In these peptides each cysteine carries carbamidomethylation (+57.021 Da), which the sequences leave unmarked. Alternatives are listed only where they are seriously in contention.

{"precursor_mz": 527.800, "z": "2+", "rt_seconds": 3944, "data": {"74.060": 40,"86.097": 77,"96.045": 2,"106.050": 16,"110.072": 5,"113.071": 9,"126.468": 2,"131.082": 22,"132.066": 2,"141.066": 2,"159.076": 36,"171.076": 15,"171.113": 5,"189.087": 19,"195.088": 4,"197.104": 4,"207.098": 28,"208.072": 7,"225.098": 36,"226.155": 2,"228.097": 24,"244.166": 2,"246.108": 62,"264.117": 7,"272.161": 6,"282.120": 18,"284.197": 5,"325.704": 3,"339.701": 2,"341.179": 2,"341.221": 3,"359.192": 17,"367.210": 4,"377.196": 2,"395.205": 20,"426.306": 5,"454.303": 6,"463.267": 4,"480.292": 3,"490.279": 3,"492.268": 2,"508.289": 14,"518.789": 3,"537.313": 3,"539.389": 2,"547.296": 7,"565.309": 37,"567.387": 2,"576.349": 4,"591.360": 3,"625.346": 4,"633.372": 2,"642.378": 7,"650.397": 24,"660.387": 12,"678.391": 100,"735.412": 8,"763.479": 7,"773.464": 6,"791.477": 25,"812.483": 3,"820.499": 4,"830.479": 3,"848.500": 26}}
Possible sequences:
1. SHGLLGLLGTS (confidence 99%)
Calculated mass: 1053.5819 Da; Share of listed intensity explained: 86%; Cleavage: one end was not made by the enzyme
Peak annotations:
immonium T: 74.060
immonium L/I: 86.097
y1+: 106.050
immonium H: 110.072
internal GT-CO: 131.082
internal GT-H2O: 141.066
internal GT: 159.076
internal GL: 171.113
y2-H2O+: 189.087
internal HG: 195.088
a2+: 197.104
y2+: 207.098
b2+: 225.098
y3-H2O+: 246.108
y3+: 264.117
internal LGT: 272.161
b3+: 282.120
internal GLL: 284.197
b7++: 339.701
y4-H2O+: 359.192
a4+: 367.210
y4+: 377.196
b4+: 395.205
a5+: 480.292
y5+: 490.279
b5+: 508.289
p-H2O++: 518.789
a6+: 537.313
b6-H2O+: 547.296
b6+: 565.309
y7-H2O+: 642.378
a7+: 650.397
y7+: 660.387
b7+: 678.391
a8+: 763.479
y8+: 773.464
b8+: 791.477
y9-H2O+: 812.483
a9+: 820.499
b9-H2O+: 830.479
b9+: 848.500

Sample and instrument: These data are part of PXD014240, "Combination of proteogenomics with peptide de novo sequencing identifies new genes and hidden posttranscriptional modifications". The biological source of the sample is Sordaria macrospora. The sample: strain: R19027 (wild type); genotype: wild type; genome: PRJNA391581; material: mycelium; time: 7 days; medium: BMM liquid medium; method: trypsin digestion, pH 8. Protein cleavage by trypsin.